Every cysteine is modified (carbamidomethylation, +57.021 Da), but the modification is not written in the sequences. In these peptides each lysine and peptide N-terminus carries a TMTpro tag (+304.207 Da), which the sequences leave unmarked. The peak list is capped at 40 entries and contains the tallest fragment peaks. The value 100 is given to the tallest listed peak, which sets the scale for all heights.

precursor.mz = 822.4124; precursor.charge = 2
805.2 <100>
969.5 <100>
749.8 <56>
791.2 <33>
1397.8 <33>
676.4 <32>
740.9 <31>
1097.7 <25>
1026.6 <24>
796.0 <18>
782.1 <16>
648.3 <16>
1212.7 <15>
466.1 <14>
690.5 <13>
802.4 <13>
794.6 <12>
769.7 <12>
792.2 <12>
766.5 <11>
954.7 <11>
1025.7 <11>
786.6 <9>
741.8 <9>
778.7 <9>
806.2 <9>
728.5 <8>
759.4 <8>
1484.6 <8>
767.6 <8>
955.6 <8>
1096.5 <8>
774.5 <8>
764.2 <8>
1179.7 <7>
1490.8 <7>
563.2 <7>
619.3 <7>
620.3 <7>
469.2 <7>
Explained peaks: 619.3 y6 | 690.5 y7 | 766.5 b4 | 774.5 y8-NH3 | 954.7 b6 | 955.6 b6 isotope | 1025.7 b7
Top hit: SQVFSTAADGQTQ [high, 99%]
Modified residues: only the fixed ones
Formula: C63[13C]7H111N17[15N]2O26
Calculated monoisotopic mass: 1642.8123 Da
Matched intensity: 9%
Backbone bonds with an ion: 3 of 12
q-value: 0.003
Source protein: Stress-70 protein, mitochondrial (HSPA9, P38646)
Protein positions: 469-481
Organism: Homo sapiens
Order not fixed by the main ion series: S1-F4, S5-T6, A8-Q13

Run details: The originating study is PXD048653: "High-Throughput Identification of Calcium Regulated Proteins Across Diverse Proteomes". The sample derives from Homo sapiens. Sample details: strain: HEK293T; material: cell lysate, soluble fraction after heating; treatment: thermal gradient 42-62 °C (PISA); fraction: 2. Proteolytic enzyme: trypsin. Spectra were acquired by CID fragmentation; the instrument was Orbitrap Eclipse. MS2 resolution: low (0.5 m/z tolerance).